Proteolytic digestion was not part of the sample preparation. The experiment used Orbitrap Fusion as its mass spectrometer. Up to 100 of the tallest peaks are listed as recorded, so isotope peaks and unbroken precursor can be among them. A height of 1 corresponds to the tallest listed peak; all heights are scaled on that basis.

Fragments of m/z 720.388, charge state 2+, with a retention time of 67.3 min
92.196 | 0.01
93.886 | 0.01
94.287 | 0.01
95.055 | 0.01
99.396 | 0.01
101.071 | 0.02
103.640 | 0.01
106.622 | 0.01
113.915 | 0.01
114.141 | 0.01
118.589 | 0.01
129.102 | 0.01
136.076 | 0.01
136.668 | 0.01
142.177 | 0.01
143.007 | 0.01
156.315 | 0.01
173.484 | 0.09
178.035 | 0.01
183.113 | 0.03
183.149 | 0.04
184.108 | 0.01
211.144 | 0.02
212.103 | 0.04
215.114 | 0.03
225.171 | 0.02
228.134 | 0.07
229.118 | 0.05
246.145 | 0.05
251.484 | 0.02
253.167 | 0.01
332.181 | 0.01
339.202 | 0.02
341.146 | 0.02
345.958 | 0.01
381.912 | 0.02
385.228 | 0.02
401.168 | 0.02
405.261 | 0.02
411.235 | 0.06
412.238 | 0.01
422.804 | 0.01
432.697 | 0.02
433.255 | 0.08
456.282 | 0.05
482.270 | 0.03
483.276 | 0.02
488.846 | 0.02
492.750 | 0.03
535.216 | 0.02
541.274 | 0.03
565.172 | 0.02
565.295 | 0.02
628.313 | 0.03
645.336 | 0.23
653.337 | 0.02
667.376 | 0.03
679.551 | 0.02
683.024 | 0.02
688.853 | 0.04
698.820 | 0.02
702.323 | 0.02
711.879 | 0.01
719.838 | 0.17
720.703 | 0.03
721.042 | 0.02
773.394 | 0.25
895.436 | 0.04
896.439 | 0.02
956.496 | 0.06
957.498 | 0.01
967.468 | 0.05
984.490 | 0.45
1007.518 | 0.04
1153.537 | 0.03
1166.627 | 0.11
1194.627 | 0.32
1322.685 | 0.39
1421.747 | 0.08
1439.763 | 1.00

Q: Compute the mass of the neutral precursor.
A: It comes to 1438.761 Da, via (m/z − 1.00728) × 2.

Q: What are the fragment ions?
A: 246.15 = y2 +QV, 456.28 = y4 +PL, 667.38 = y6 +PN, 1007.52 = y9 +PDQ, 433.26 = b3 +RLY, 645.34 = b5 +PD, 773.39 = b6 +Q, 984.49 = b8 +PN, 492.75 = b8²⁺, 541.27 = b9²⁺ +P, 1194.63 = b10 +L, 1322.69 = b11 +Q, 228.13 = y2-H2O, 229.12 = y2-NH3, 253.17 = b2-NH3, 628.31 = b5-NH3, 967.47 = b8-NH3, 653.34 = b11-NH3²⁺, 405.26 = a3, 956.50 = a8, 1166.63 = a10, 711.88 = parent-NH3²⁺, 1439.76 = parent, 183.15 = int. PL-CO, 184.11 = int. PN-CO, 211.14 = int. PL, 212.10 = int. PN, 339.20 = int. PLQ, 341.15 = int. PDQ, 101.07 = immonium Q, 136.08 = immonium Y, 957.50 = a8 isotope

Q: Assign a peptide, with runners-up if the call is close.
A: RLYPDQPNPLQV
Probability: 0.99

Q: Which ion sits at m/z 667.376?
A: The peak at m/z 667.376 belongs to y6, i.e. the last 6 residues (PNPLQV), charge 1+.